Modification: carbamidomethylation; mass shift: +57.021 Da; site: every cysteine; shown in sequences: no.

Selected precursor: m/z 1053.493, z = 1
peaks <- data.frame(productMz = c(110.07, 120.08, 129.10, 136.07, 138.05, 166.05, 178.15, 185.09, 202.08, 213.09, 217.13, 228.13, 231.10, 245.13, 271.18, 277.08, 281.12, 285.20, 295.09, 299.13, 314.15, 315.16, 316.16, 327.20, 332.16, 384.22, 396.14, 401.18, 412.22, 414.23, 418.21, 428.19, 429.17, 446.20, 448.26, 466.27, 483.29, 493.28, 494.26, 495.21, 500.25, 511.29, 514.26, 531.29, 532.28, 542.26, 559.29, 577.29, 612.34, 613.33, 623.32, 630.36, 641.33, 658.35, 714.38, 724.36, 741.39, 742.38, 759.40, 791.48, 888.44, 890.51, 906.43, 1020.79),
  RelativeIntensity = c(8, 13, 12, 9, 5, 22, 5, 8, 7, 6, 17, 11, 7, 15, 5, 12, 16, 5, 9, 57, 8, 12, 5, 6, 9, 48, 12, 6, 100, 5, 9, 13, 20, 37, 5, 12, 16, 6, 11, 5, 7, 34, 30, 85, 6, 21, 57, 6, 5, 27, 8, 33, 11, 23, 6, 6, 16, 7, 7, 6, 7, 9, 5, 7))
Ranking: {"FPSNLVTEM(ox)": "firm"}
Monoisotopic mass: 1052.4848 Da | Explained intensity: 69% | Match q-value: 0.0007 | From protein: Solute carrier family 38 member 10 (SLC38A10, Q9HBR0) | Measured neutral mass: 1052.486 Da | Residues the ladder does not order: F1-P2
Explained peaks:
y1 166.05
y2 295.09
y3 396.14
y4 495.21
b2 245.13
b3 332.16
b4 446.20
b5 559.29
b6 658.35
b7 759.40
b8 888.44
y2-CH4SO 231.10
y2-H2O 277.08
b4-H2O 428.19
b4-NH3 429.17
b5-NH3 542.26
b6-NH3 641.33
b7-H2O 741.39
b7-NH3 742.38
a2 217.13
a4 418.21
a5 531.29
a6 630.36
PSN-H2O internal 281.12
PSN internal 299.13
SNL internal 315.16
NLV internal 327.20
PSNL internal 412.22
SNLV internal 414.23
PSNLV internal 511.29
PSNLVT internal 612.34
imm F 120.08

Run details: Conditions of this sample: organism: Homo sapiens infected with Mycobacterium bovis BCG; strain: THP-1; material: macrophage-like cells (PMA-differentiated); treatment: infection with BCG-GFP; extract: HLA class I-bound peptides (W6/32 immunoprecipitation); fraction: pooled even HPLC fractions. The spectra come from peptides that were not subjected to protease digestion. Tandem mass spectra were obtained on Orbitrap Fusion Lumos.